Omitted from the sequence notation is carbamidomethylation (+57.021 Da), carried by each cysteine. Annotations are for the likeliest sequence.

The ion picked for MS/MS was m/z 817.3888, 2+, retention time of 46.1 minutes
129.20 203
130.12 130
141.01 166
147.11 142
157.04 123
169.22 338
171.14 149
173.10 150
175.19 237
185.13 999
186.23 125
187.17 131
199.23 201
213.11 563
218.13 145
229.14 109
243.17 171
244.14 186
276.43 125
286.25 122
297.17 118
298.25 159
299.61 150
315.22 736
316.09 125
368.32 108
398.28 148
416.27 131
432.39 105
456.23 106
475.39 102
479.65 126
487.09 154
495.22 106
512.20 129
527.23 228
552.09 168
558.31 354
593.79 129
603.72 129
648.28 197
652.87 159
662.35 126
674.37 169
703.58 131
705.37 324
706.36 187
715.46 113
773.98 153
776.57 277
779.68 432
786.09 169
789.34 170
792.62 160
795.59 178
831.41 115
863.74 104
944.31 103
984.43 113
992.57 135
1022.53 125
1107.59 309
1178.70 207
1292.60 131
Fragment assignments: a_2+ at 185.13; y_3+ at 315.22; b_2+ at 213.11; y_6+ at 558.31; y_7+ at 705.37; y_11+ at 1107.59; y_8+ at 776.57; b_5+ at 527.23; y_12+ at 1178.70; y_1-H2O+ at 129.20; y_7+ 13C at 706.36; y_3-NH3+ at 298.25; y_5+ at 487.09; y_2+ at 218.13; y_1+ at 147.11; y_10+ at 992.57; y_13+ at 1292.60; y_3-H2O+ at 297.17; b_4+ at 456.23
Peptide matches:
  VLENADDTAFAGDPAK [very high]
Modified residues: none
Chemical formula: C70H108N18O27
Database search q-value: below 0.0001
Protein match: Short-chain dehydrogenase/reductase SDR (MSMEI_3370, I7FM94)
Location: 215-230

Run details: Species of origin: Mycolicibacterium smegmatis. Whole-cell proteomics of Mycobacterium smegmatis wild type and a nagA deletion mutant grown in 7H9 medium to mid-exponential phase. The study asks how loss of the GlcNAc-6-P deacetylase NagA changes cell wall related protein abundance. Conditions of this sample: material: whole cells; medium: Middlebrook 7H9; time: mid-exponential phase (OD600 0.8); genotype: wild type. The digestion used trypsin. Mass spectrometer used: Orbitrap Fusion. The fragment scans are low resolution (about ±0.5 m/z).